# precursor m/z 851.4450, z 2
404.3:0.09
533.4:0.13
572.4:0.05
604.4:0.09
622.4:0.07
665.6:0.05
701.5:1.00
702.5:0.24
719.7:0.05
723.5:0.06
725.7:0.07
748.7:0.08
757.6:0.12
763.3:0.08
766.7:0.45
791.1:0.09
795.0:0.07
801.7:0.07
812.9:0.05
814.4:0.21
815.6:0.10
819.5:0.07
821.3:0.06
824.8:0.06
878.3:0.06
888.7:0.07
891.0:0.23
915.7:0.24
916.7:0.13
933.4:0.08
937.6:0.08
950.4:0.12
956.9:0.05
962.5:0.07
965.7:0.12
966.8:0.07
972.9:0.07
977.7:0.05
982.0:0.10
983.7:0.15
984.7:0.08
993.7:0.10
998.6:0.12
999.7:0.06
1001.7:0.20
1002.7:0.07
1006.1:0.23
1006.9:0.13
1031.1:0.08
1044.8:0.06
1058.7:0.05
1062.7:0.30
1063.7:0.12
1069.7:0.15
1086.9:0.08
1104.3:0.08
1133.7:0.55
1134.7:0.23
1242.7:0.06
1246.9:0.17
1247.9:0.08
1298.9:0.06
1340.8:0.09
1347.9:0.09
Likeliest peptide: LGPSTLAM(ox)TLPAEWAK (confidence 0.99)
PTMs: oxidation on M8 | Formula: C77H124N18O23S | Calculated mass: 1700.8807 Da | Bonds covered: 12 of 15 | Source protein: AbrB/MazE/SpoVT family DNA-binding domain-containing protein (FQA18_03420, A0A558GDY4) | Residues whose order the peaks leave open: P3-S4, W14-K16
Ion assignments: 701.5 [y6], 1133.7 [y10], 766.7 [y14^2+], 1062.7 [y9], 702.5 [y6 isotope], 915.7 [y8], 1134.7 [y10 isotope], 814.4 [y7], 1001.7 [b10], 1246.9 [y11], 983.7 [b10-18], 533.4 [y4], 916.7 [y8 isotope], 1063.7 [y9 isotope], 757.6 [y14-18^2+], 815.6 [y7 isotope], 1347.9 [y12], 404.3 [y3], 604.4 [y5], 984.7 [b10-18 isotope], 1247.9 [y11 isotope], 888.7 [b9], 1002.7 [b10 isotope], 795.0 [y15^2+], 1298.9 [b13], 1044.8 [y9-18]

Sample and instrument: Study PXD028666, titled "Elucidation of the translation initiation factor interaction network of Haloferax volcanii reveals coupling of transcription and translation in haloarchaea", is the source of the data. The sample under study is from Haloferax volcanii. The sample: material: cytoplasmic extract, nickel affinity eluate; extract: His6-tag co-affinity isolation, tryptic digest. Cleaved with trypsin. How were the spectra acquired? On LTQ Orbitrap Velos, using CID. The fragment scans are low resolution (about ±0.5 m/z).